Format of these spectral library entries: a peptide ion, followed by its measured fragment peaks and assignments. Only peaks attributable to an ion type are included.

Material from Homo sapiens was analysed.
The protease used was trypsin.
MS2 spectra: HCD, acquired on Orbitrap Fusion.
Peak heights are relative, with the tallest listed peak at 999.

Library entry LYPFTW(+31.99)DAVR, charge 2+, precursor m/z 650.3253
peak 120.081 / 956 F immonium
peak 136.076 / 636 Y immonium
peak 159.093 / 82 W immonium
peak 171.113 / 60 internal AV
peak 175.120 / 395 y1
peak 217.135 / 484 internal PF-CO
peak 221.130 / 75 internal FT-CO
peak 245.130 / 223 internal PF
peak 249.125 / 122 internal FT
peak 249.160 / 549 a2
peak 277.155 / 121 b2
peak 345.226 / 286 y3
peak 460.256 / 56 y4
peak 503.244 / 235 y8-H2O++
peak 512.251 / 865 y8++
peak 661.295 / 124 y5-NH3
peak 678.322 / 120 y5
peak 779.371 / 667 y6
peak 926.439 / 657 y7
peak 1023.493 / 999 y8
Confidence in the match: 0.90

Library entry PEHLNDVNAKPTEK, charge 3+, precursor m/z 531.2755
peak 110.072 / 769 H immonium
peak 129.103 / 999 y1-H2O
peak 130.087 / 286 y1-NH3
peak 147.113 / 390 y1
peak 186.088 / 105 internal NA
peak 199.109 / 208 a2
peak 200.140 / 101 internal AK
peak 223.156 / 65 internal HL-CO
peak 227.104 / 79 b2
peak 251.152 / 115 internal HL
peak 267.110 / 77 internal EH
peak 276.156 / 62 y2
peak 285.157 / 250 internal VNA
peak 329.147 / 92 internal NDV
peak 353.663 / 386 b6++
peak 364.163 / 129 b3
peak 394.222 / 86 y7++
peak 443.757 / 96 y8++
peak 455.911 / 151 y12+++
peak 456.247 / 246 y4-H2O
peak 474.258 / 678 y4
peak 477.247 / 72 b4
peak 480.222 / 115 internal HLND
peak 558.293 / 68 y10++
peak 602.355 / 113 y5
peak 614.836 / 67 y11++
peak 673.392 / 166 y6
peak 683.364 / 196 y12++
peak 689.289 / 70 b6-NH3
peak 706.315 / 485 b6
peak 770.414 / 99 y7-NH3
peak 787.437 / 256 y7
peak 805.385 / 115 b7
peak 919.435 / 63 b8
peak 990.465 / 74 b9
Confidence in the match: 0.99

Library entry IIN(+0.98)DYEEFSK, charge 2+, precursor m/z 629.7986
peak 102.056 / 94 E immonium
peak 120.082 / 278 F immonium
peak 129.103 / 529 y1-H2O
peak 130.087 / 97 y1-NH3
peak 136.076 / 326 Y immonium
peak 147.114 / 214 y1
peak 199.181 / 999 a2
peak 227.176 / 217 b2
peak 234.146 / 90 y2
peak 293.115 / 37 internal YE
peak 381.215 / 164 y3
peak 422.156 / 47 internal YEE
peak 492.248 / 37 y4-H2O
peak 510.259 / 125 y4
peak 523.167 / 54 internal N(+0.98)DYE
peak 639.302 / 79 y5
peak 802.363 / 159 y6
peak 917.393 / 89 y7
peak 1032.420 / 783 y8
peak 1145.505 / 116 y9
Confidence in the match: 0.99

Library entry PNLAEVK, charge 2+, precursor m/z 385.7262
peak 70.066 / 999 P immonium
peak 72.082 / 160 V immonium
peak 84.082 / 107 K-NH3 immonium
peak 86.097 / 254 L/I immonium
peak 87.056 / 26 N immonium
peak 102.056 / 16 E immonium
peak 129.103 / 180 y1-H2O
peak 130.087 / 98 y1-NH3
peak 147.113 / 198 y1
peak 157.134 / 13 internal LA-CO
peak 184.109 / 56 a2
peak 185.129 / 24 internal LA
peak 200.140 / 25 internal NL-CO
peak 201.088 / 28 internal AE
peak 212.104 / 259 b2
peak 228.136 / 58 internal NL
peak 228.172 / 26 y2-H2O
peak 246.182 / 227 y2
peak 282.148 / 13 internal AEV-H2O
peak 299.172 / 42 internal NLA
peak 300.154 / 14 internal AEV
peak 314.172 / 53 internal LAE
peak 325.189 / 78 b3
peak 357.215 / 48 y3-H2O
peak 375.225 / 40 y3
peak 377.211 / 54 parent-NH3++
peak 379.199 / 31 b4-NH3
peak 396.225 / 38 b4
peak 413.241 / 13 internal LAEV
peak 428.215 / 62 internal NLAE
peak 446.263 / 96 y4
peak 497.273 / 18 a5
peak 507.256 / 34 b5-H2O
peak 525.269 / 51 b5
peak 559.347 / 122 y5
peak 656.364 / 46 y6-NH3
peak 673.391 / 207 y6
Confidence in the match: 0.99